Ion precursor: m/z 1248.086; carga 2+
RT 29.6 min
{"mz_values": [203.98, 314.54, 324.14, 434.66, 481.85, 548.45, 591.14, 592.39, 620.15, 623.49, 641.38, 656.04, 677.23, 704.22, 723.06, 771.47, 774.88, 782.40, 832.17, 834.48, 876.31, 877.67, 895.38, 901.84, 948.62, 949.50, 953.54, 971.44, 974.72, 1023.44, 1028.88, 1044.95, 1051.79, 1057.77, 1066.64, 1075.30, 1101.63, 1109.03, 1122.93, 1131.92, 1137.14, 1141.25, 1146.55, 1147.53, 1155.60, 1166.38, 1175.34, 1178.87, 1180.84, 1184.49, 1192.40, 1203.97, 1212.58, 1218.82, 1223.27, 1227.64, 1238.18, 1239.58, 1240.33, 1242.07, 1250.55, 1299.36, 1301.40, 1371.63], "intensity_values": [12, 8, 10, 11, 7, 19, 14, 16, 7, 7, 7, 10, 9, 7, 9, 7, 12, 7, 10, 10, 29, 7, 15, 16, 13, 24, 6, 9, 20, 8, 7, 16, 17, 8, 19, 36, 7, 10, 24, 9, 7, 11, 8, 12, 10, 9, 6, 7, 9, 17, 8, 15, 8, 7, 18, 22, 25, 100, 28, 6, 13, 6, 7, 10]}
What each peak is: 548.45 y5; 677.23 y6; 876.31 y8; 1218.82 y11; 832.17 y15^2; 591.14 b5; 704.22 b6; 948.62 b8; 1075.30 b19^2
Peptide: [Gln->pyro-Glu]-QLTHQLEDAEERADQAENSLSK
Certainty: 99%
Elemental formula: C102H163N31O42 | Theoretical neutral mass: 2494.1572 Da | Matched intensity: 17% | Bond coverage: 9 of 21 | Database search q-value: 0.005 | From protein: Myosin-4 (unc-54, P02566) | Location: 1907-1928 | Organism: Caenorhabditis elegans | Neutral mass: 2494.157 Da

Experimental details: Sample organism: Caenorhabditis elegans. The sample: strain: N2; genotype: wild type; material: whole worms; time: young adult; extract: amyloid enrichment (water-recovered, NaCl-precipitated insoluble fraction). The digestion used trypsin. Setup: Orbitrap Fusion Lumos, HCD. Fragment masses are of low resolution, good to about 0.5 m/z.